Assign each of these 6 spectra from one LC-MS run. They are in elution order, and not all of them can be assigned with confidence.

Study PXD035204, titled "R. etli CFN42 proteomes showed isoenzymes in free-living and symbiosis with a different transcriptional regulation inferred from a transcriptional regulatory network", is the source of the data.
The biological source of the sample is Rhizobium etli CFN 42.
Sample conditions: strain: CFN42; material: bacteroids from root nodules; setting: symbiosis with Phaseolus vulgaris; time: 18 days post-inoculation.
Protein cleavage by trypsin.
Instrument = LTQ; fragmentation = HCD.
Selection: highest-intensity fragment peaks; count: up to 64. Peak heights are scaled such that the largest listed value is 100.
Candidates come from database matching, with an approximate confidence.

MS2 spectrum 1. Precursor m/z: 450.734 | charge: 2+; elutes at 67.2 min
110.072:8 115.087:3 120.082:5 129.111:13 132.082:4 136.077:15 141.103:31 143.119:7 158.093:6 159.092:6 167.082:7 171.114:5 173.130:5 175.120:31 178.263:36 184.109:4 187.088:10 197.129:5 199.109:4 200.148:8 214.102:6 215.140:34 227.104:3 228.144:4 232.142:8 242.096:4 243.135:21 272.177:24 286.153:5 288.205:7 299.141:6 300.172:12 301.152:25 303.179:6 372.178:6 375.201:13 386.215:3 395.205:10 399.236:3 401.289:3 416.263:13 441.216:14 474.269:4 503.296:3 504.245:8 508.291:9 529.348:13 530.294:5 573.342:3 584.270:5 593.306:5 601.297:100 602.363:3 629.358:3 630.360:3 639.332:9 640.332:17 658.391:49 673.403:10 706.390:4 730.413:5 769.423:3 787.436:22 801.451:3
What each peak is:
y1-NH3: 158.09
imm(W): 159.09
y1: 175.12
a2: 272.18
y2-H2O: 286.15
b2: 300.17
y5²⁺: 301.15
y3: 375.20
y4: 504.25
y5-NH3: 584.27
y5: 601.30
Match: LWPEAER (possible, 55%)

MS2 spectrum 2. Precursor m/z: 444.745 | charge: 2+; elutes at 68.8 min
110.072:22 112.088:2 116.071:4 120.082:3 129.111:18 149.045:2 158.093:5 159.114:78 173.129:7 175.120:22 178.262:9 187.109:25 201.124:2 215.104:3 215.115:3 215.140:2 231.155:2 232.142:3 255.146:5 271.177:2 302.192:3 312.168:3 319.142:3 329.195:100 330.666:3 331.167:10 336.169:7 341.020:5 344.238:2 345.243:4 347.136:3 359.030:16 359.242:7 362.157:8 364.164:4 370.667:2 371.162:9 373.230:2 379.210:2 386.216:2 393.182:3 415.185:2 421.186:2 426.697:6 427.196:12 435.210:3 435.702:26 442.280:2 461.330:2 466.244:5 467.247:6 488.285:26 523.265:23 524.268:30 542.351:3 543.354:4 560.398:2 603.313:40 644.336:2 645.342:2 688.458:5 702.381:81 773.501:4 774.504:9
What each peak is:
imm(R-NH3): 112.09
y1-NH3: 158.09
a2: 159.11
y1: 175.12
b2: 187.11
int. VD: 215.10
y2-NH3: 271.18
y3: 359.24
int. VDEA: 415.19
y4: 488.29
y5: 603.31
y6: 702.38
Match: SVVDEALR (probable, 90%)
Molecular formula: C37H65N11O14
Matched intensity: 41%
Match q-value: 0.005
Source protein: Regulator protein (RHE_CH01221, Q2KAW0)

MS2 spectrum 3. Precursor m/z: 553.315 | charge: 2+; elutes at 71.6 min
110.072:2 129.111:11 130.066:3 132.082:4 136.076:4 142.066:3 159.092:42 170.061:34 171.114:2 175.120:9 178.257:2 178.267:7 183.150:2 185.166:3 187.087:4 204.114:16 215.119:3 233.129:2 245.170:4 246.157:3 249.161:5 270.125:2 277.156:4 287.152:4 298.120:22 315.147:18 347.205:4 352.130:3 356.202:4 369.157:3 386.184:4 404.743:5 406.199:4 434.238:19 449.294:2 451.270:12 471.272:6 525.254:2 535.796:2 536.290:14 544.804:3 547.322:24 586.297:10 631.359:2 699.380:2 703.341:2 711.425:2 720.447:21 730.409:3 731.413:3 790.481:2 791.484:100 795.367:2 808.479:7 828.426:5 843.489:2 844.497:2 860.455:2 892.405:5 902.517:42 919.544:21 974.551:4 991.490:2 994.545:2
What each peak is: no assignments
Match: no reliable match

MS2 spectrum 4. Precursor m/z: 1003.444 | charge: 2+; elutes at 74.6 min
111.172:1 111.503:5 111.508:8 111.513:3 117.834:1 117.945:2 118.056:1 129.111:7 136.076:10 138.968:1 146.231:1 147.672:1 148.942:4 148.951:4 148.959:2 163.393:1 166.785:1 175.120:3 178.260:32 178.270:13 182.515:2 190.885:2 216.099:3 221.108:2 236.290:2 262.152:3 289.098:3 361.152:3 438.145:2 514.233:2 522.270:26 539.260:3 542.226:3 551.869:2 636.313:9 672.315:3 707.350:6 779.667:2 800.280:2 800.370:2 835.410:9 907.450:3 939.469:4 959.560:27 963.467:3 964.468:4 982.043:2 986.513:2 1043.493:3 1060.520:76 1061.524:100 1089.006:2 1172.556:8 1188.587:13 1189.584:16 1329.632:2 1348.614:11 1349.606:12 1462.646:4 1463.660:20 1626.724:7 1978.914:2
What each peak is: no assignments
Match: no peptide assigned

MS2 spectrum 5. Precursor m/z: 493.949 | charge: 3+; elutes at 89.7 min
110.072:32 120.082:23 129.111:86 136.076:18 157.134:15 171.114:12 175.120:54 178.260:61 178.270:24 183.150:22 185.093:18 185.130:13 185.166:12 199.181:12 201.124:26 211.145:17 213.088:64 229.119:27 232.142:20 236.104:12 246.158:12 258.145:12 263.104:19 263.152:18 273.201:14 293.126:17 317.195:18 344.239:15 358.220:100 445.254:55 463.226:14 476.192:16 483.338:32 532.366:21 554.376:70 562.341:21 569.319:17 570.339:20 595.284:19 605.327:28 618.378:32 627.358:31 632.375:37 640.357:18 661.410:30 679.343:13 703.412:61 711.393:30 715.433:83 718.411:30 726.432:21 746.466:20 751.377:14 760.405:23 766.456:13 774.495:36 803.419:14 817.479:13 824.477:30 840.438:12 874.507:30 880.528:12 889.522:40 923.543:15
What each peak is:
imm(H): 110.07
y1: 175.12
a2: 201.12
b2: 229.12
y5: 569.32
y6: 640.36
y7: 711.39
y8: 824.48
y9: 923.54
Match: VEAASVVLAAGVHTR (probable, 90%)
Molecular formula: C64H110N20O20
Matched intensity: 14%
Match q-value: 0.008
Source protein: Probable D-amino acid dehydrogenase protein (RHE_CH00451, Q2KD14)

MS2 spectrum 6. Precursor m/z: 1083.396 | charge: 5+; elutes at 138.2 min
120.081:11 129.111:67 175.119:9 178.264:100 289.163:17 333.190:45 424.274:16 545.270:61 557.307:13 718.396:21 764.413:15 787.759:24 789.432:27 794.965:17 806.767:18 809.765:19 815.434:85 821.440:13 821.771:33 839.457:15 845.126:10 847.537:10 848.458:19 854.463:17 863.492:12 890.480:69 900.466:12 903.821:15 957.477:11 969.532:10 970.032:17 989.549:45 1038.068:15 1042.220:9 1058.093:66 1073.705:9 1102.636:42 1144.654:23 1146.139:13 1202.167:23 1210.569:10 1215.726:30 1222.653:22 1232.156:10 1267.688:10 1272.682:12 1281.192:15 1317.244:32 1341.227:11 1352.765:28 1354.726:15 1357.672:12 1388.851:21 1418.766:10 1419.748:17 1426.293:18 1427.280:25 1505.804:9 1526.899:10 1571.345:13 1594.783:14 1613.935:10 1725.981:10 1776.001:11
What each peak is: no assignments
Match: not identified